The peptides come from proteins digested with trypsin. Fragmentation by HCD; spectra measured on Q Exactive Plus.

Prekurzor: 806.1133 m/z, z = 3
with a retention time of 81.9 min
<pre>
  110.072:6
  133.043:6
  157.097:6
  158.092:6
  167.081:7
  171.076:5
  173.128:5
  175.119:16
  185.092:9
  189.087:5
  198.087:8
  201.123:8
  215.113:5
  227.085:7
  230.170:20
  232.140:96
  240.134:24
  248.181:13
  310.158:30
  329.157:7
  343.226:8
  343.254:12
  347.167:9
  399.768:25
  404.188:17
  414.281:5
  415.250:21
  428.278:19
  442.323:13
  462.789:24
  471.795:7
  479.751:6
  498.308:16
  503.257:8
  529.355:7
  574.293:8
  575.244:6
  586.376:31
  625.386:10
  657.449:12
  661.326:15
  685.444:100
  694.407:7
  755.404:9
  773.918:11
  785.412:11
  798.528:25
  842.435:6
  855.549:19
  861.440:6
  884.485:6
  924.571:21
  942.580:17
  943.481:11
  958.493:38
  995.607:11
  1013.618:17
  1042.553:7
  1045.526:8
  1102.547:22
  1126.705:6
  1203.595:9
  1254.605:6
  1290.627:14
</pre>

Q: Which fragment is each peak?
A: 175.12 y1 | 232.14 y2 | 347.17 y3 | 404.19 y4 | 503.26 y5 | 574.29 y6 | 661.33 y7 | 861.44 y9 | 958.49 y10 | 479.75 y10^2 | 1045.53 y11 | 1102.55 y12 | 1203.60 y13 | 1290.63 y14 | 343.25 b1 | 442.32 b2 | 529.36 b3 | 586.38 b4 | 685.44 b5 | 798.53 b6 | 855.55 b7 | 942.58 b8 | 1013.62 b9 | 1126.71 b10 | 158.09 y1-NH3 | 215.11 y2-NH3 | 329.16 y3-H2O | 924.57 b8-H2O | 995.61 b9-H2O | 657.45 a5 | 157.10 internal-GV | 167.08 internal-SP-H2O | 171.08 internal-ST-H2O | 173.13 internal-LS-CO | 185.09 internal-SP | 189.09 internal-ST | 201.12 internal-LS | 230.17 cleaved tag

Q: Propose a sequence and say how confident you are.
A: (tmt)-LVSGVLGSALSTGSPSLSAVGN(deam)GR (0.99)

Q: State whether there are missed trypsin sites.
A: No, none.

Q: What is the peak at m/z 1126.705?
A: Peak m/z 1126.705 -> b10: the first 10 residues (LVSGVLGSAL), charge 1+.

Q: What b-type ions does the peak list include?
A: b1, b2, b3, b4, b5, b6, b7, b8, b9 and b10.

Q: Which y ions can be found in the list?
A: y1, y2, y3, y4, y5, y6, y7, y9, y10, y11, y12, y13 and y14.